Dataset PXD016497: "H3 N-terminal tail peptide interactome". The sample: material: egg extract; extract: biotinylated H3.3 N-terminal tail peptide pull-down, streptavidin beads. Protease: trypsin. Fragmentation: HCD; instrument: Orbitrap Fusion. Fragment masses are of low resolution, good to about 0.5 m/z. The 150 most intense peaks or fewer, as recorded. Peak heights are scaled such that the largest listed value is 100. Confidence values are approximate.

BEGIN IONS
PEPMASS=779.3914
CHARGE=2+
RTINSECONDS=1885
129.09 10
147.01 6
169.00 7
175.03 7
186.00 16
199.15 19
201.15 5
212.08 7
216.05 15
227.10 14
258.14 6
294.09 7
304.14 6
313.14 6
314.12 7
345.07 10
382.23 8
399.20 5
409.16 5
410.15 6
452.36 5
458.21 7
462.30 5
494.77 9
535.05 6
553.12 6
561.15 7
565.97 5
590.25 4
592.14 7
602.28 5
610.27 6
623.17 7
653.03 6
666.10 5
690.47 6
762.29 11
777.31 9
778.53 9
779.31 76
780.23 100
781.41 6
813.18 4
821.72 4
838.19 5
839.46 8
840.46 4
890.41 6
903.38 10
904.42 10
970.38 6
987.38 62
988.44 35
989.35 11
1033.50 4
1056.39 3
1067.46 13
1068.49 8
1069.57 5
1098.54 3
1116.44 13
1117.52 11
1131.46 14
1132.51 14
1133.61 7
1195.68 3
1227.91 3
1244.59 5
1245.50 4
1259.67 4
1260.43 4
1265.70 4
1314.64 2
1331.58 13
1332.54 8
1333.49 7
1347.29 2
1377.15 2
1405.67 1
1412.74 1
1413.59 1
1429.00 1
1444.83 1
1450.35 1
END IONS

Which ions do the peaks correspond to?
175.03 = y1+, 199.15 = a2+, 227.10 = b2+, 304.14 = y2+, 314.12 = b3+, 561.15 = y4+, 666.10 = y11++, 777.31 = y6+, 890.41 = y7+, 970.38 = y8-NH3+, 987.38 = y8+, 988.44 = y8+ iso1, 1098.54 = y9-H2O+, 1116.44 = y9+, 1117.52 = y9+ iso1, 1244.59 = y10+, 1245.50 = y10+ iso1, 1314.64 = y11-NH3+, 1331.58 = y11+, 1332.54 = y11+ iso1

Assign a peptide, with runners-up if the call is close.
- LLSQEPLSEQEER [99%]

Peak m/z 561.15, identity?
m/z: 561.15 | Ion: y4+ | Description: the last 4 residues (QEER), charge 1+

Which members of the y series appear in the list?
y1, y2, y4, y6, y7, y8, y9, y10 and y11.

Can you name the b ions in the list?
b2 and b3.